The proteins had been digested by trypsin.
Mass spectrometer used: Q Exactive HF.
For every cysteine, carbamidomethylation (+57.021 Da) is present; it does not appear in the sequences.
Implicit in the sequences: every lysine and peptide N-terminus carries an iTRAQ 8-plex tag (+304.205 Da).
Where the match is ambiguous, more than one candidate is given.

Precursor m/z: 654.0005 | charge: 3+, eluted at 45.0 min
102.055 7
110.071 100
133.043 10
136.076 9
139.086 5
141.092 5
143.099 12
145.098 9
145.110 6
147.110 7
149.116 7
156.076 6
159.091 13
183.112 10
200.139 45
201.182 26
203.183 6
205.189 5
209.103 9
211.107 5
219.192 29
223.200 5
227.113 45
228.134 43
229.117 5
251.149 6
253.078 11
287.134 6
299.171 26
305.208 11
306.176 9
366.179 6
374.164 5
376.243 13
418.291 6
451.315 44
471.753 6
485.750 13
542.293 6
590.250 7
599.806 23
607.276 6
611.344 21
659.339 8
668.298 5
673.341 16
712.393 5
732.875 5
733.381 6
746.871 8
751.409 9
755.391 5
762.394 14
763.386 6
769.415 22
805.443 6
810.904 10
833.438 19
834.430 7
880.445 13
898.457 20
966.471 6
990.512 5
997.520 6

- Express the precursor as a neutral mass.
  1958.980 Da, i.e. (m/z − 1.00728) × 3.

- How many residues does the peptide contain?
  The peptide is 16 residues long.

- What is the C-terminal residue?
  Alanine, i.e. A.

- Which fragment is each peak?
  110.071 [Imm-H] | 209.103 [y2-H2O] | 227.113 [y2] | 376.243 [b1] | 485.750 [b8(2+)] | 542.293 [b9(2+)] | 599.806 [b10(2+)] | 673.341 [b11(2+)] | 746.871 [b12(2+)] | 762.394 [b6] | 805.443 [a7] | 810.904 [b13(2+)] | 833.438 [b7] | 990.512 [y8]

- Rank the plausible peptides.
  AAGGSNAHLDFFQIHA (secure)